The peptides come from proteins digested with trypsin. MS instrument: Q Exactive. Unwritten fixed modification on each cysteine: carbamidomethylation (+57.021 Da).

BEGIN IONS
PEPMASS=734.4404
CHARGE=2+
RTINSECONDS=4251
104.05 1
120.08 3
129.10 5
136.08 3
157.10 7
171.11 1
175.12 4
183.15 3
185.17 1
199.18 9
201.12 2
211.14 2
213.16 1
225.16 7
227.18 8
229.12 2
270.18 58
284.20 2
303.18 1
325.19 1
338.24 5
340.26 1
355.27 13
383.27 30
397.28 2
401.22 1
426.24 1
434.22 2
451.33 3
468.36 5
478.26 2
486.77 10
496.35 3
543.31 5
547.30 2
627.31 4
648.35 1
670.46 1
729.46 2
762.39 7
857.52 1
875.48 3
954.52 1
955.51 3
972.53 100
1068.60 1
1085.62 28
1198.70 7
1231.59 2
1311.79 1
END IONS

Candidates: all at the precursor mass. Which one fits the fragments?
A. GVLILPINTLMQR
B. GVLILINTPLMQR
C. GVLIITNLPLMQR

Answer: A

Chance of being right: 99%
Matched peaks: 972.53 -> y8; 270.18 -> b3; 383.27 -> b4; 1085.62 -> y9; 355.27 -> a4; 486.77 -> y8++; 199.18 -> internal-LI-CO; 227.18 -> internal-LI; 762.39 -> y6; 1198.70 -> y10; 157.10 -> b2; 543.31 -> y9++; 468.36 -> a5; 129.10 -> a2; 175.12 -> y1; 496.35 -> b5; 875.48 -> y7; 955.51 -> y8-NH3; 183.15 -> internal-LP-CO; 434.22 -> y3; 211.14 -> internal-LP; 547.30 -> y4; 478.26 -> y8-NH3++; 648.35 -> y5; 185.17 -> internal-VL-CO; 213.16 -> internal-VL; 325.19 -> internal-PIN; 1068.60 -> y9-NH3; 954.52 -> y8-H2O; 104.05 -> immonium M; 1311.79 -> y11; 340.26 -> internal-LIL; 426.24 -> internal-PINT; 303.18 -> y2